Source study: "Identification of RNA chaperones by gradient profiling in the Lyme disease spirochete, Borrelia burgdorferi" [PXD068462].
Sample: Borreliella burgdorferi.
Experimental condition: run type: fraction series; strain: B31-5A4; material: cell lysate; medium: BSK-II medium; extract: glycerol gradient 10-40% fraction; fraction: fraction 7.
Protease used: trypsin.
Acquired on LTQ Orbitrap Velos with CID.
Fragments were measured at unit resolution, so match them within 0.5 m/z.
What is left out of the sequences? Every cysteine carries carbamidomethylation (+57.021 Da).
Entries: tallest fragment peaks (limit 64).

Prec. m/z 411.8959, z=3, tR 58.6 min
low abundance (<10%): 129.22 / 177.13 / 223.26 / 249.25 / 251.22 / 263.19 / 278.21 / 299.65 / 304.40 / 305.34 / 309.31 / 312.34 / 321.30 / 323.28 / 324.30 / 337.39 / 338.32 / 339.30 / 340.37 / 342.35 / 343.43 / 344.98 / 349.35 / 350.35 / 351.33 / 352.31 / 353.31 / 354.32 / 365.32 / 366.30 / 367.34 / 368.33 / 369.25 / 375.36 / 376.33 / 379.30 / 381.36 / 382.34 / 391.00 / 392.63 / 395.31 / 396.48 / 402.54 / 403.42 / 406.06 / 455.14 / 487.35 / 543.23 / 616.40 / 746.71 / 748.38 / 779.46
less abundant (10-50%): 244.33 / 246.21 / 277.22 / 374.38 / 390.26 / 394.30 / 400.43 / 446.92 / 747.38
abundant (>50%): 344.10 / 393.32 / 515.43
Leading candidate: GFHIYEIKAR [99%]
Molecular formula: C58H88N16O14; Error: -0.6 ppm; Observed mass: 1232.666 Da; Residues whose order the peaks leave open: I7-K8, A9-R10
Annotation: 177.13 [a2], 244.33 [y4++], 246.21 [y2], 342.35 [b3], 344.10 [y8+++], 374.38 [y3 or b6++], 390.26 [y6++], 393.32 [y9+++], 446.92 [y7++], 487.35 [y4], 515.43 [y8++], 616.40 [y5], 747.38 [b6], 748.38 [b6 isotope], 779.46 [y6]